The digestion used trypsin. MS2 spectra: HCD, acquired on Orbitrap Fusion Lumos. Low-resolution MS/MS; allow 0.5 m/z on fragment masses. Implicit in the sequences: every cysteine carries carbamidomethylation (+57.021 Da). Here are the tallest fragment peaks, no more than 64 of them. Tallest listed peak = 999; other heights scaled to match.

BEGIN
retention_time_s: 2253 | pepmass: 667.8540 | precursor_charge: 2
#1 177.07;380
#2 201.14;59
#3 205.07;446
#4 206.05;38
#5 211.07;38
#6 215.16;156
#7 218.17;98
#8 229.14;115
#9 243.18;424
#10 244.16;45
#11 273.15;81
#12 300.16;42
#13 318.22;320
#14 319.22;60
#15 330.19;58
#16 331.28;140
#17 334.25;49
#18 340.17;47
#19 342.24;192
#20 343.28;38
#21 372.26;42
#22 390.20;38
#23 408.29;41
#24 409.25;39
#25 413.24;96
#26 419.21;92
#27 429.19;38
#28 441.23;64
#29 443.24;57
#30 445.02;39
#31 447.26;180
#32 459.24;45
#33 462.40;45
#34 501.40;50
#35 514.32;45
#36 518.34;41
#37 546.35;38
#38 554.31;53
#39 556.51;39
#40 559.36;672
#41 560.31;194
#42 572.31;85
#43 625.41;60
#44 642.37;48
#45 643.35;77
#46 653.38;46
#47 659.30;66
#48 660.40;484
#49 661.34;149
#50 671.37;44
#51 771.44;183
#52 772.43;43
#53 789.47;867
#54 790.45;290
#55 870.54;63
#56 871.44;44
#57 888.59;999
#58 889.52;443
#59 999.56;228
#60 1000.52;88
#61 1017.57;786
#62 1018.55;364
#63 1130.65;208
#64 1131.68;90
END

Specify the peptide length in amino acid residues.
It contains 12 residues.

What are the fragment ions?
m/z 177.07: a2
m/z 201.14: y2-NH3
m/z 205.07: b2
m/z 218.17: y2
m/z 300.16: b3-H2O
m/z 318.22: b3
m/z 331.28: y3
m/z 419.21: a4
m/z 429.19: b4-H2O
m/z 447.26: b4
m/z 462.40: y4
m/z 518.34: a5
m/z 546.35: b5
m/z 559.36: y5
m/z 560.31: y5 13C
m/z 642.37: y6-H2O
m/z 643.35: y6-NH3
m/z 660.40: y6
m/z 661.34: y6 13C
m/z 771.44: y7-H2O
m/z 789.47: y7
m/z 790.45: y7 13C
m/z 870.54: y8-H2O
m/z 888.59: y8
m/z 889.52: y8 13C
m/z 999.56: y9-H2O
m/z 1017.57: y9
m/z 1018.55: y9 13C
m/z 1130.65: y10
m/z 1131.68: y10 13C

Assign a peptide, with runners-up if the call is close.
GFLEVETPMLAK (prob. 0.99)

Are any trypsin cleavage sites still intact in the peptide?
None were missed.

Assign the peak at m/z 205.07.
That peak, m/z 205.07, is b2: the first 2 residues (GF), charge 1+.